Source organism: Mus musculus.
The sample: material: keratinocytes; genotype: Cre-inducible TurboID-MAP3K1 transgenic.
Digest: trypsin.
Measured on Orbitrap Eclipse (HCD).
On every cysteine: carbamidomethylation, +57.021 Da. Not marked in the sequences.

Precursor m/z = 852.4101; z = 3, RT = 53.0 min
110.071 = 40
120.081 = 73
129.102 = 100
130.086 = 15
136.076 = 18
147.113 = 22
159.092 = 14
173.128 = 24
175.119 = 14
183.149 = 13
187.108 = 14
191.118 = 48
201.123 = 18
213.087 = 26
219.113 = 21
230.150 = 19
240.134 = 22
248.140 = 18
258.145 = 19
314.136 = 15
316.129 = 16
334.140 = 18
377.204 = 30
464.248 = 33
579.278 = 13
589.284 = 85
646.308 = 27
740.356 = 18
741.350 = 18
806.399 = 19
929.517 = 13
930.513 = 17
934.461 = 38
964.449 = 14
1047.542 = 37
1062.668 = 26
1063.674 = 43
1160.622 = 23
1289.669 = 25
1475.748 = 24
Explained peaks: none
Candidates: no confident match